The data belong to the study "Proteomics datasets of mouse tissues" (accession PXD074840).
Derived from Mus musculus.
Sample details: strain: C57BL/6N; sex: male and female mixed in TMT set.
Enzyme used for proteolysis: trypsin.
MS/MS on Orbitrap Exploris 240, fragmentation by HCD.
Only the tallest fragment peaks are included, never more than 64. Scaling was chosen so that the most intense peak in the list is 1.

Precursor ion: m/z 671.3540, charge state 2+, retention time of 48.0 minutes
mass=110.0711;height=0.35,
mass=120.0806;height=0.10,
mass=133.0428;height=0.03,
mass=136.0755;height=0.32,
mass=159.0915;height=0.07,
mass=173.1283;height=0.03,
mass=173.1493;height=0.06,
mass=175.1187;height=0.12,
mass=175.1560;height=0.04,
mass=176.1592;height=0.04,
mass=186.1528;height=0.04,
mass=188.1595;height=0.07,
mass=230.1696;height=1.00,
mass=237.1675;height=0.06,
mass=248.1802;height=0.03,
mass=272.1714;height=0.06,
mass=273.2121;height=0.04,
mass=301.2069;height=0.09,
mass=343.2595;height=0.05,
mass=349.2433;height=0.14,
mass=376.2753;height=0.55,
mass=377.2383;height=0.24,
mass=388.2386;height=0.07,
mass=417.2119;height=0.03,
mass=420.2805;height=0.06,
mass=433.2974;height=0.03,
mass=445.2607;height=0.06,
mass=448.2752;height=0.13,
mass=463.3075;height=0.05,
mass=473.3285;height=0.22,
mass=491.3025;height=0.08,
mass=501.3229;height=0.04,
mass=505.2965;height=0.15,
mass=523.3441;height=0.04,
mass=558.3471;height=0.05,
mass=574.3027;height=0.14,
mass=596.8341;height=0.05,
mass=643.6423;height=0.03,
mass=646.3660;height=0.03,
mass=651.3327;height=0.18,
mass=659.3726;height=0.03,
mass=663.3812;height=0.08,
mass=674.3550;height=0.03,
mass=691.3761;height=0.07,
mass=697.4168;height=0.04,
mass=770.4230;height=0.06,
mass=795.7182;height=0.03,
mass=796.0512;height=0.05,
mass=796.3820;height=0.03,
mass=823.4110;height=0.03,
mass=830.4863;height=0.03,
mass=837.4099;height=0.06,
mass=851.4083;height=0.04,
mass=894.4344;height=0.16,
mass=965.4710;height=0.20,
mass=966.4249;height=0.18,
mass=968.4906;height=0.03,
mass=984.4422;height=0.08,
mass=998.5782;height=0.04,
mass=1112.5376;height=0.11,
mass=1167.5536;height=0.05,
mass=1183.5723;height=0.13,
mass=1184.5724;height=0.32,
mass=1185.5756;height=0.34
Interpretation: (tmt)-FAGWC(cam)DK(tmt) (prob. 0.99)
Share of listed intensity explained: 50% | Bonds covered: 6 of 6 | Measured neutral mass: 1340.693 Da | Residues the ladder does not order: none
Peak annotations:
120.08	imm(F)
133.04	imm(C(cam))
159.09	imm(W)
230.17	whole tag
349.24	a1
376.28	y1
377.24	b1
420.28	a2
448.28	b2
491.30	y2
505.30	b3
651.33	y3
663.38	a4
691.38	b4
823.41	a5
837.41	y4
851.41	b5
894.43	y5
965.47	y6
966.42	b6